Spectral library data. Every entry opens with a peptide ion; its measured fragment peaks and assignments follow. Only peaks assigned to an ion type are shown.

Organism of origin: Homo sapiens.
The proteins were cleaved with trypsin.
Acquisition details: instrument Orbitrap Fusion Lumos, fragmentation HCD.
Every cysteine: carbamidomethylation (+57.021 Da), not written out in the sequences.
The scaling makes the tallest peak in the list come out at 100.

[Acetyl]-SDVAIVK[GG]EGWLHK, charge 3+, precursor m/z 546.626
147.112 (I=23) (y1)
157.133 (I=16) (int. AI-CO)
185.128 (I=26) (int. AI)
185.164 (I=42) (int. IV-CO)
213.159 (I=36) (int. IV)
227.066 (I=43) (b2-H2O)
284.168 (I=26) (y2)
286.141 (I=15) (int. DVA)
316.147 (I=23) (a3)
344.144 (I=24) (b3)
415.181 (I=16) (b4)
506.269 (I=39) (y7++)
555.807 (I=80) (y8++)
612.346 (I=42) (y9++)
640.356 (I=36) (y5)
647.869 (I=100) (y10++)
769.398 (I=75) (y6)
1011.536 (I=73) (y7)
1110.601 (I=39) (y8)
Probability: 0.99

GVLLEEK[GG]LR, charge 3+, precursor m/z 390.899
129.102 (I=100) (a2)
157.097 (I=19) (b2)
175.118 (I=15) (y1)
199.180 (I=56) (int. LL-CO)
227.175 (I=12) (int. LL)
288.203 (I=13) (y2)
659.388 (I=26) (y4)
788.427 (I=88) (y5)
901.510 (I=26) (y6)
Probability: 0.99